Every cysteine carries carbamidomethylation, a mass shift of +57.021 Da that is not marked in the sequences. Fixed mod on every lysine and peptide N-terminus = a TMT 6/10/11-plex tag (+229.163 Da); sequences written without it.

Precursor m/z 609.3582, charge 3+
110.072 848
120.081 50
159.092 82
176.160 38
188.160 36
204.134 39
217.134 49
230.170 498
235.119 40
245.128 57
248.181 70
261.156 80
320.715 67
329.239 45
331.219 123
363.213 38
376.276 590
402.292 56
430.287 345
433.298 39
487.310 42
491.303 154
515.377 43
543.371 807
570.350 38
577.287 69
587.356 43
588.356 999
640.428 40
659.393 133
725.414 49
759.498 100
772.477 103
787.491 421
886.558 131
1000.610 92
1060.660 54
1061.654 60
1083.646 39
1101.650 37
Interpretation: TVLPFVNTHPDK
Conf.: confident
Modified residues: only the fixed ones
Formula: C79[13C]8H138N18[15N]2O22
Calculated mass: 1825.0504 Da
Explained intensity: 85%
Cleavages seen: 11 of 11
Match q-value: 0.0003
Protein match: Integrin beta-2 (ITGB2, P05107)
Residues: 175-186
Species: Homo sapiens
Neutral mass: 1825.053 Da
Fragment assignments:
110.072 848 imm(H)
120.081 50 imm(F)
159.092 82 ?
176.160 38 ?
188.160 36 ?
204.134 39 ?
217.134 49 internal-PF-CO
230.170 498 intact tag
235.119 40 internal-HP
245.128 57 internal-PF
248.181 70 ?
261.156 80 ?
320.715 67 ?
329.239 45 ?
331.219 123 b_1
363.213 38 y_4²⁺
376.276 590 y_1
402.292 56 a_2
430.287 345 b_2
433.298 39 ?
487.310 42 ?
491.303 154 y_2
515.377 43 a_3
543.371 807 b_3
570.350 38 y_3-H2O
577.287 69 ?
587.356 43 ?
588.356 999 y_3
640.428 40 b_4
659.393 133 ?
725.414 49 y_4
759.498 100 a_5
772.477 103 ?
787.491 421 b_5
886.558 131 b_6
1000.610 92 b_7
1060.660 54 ?
1061.654 60 ?
1083.646 39 b_8-H2O
1101.650 37 b_8

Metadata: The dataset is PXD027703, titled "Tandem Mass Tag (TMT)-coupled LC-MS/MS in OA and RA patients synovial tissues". In terms of species, the sample is from Homo sapiens. Conditions of this sample: run type: fraction series; material: synovial tissue; mixed groups: rheumatoid arthritis pools and osteoarthritis pools; extract: high pH reversed-phase peptide fraction. The digesting enzyme was trypsin. The measurements used Q Exactive as the mass spectrometer and HCD for fragmentation.